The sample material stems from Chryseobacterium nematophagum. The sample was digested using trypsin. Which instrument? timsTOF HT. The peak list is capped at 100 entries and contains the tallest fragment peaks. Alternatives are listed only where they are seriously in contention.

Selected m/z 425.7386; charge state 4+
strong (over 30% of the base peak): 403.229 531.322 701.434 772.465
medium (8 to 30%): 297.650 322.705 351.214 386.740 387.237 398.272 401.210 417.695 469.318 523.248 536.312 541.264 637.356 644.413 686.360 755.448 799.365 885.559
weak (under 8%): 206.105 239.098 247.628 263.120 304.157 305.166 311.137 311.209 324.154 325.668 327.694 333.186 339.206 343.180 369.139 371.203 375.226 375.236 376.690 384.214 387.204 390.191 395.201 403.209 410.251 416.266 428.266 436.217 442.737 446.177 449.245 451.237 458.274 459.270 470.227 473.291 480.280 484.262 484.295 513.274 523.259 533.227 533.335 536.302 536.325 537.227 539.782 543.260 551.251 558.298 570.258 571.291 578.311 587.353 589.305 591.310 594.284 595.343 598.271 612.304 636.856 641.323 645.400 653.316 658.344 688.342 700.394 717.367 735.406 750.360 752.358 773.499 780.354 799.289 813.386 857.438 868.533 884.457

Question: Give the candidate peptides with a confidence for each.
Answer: QATKEAGEIAGLKVER
Match confidence: 99%

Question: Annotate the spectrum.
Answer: 304.157 (y(2)), 403.229 (y(3)), 531.322 (y(4)), 644.413 (y(5)), 322.705 (y(5)++), 701.434 (y(6)), 351.214 (y(6)++), 772.465 (y(7)), 386.740 (y(7)++), 885.559 (y(8)), 536.312 (y(10)++), 700.394 (y(13)++), 558.298 (b(5)), 686.360 (b(7)), 755.448 (y(7)-NH3), 868.533 (y(8)-NH3), 541.264 (b(5)-NH3), 612.304 (b(6)-NH3)

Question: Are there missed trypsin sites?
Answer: 2, on the C-terminal side of K4 and K13.

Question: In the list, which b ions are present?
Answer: b5 and b7.

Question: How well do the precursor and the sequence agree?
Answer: Taking 425.7389 as the calculated m/z, the error equals -0.7 ppm.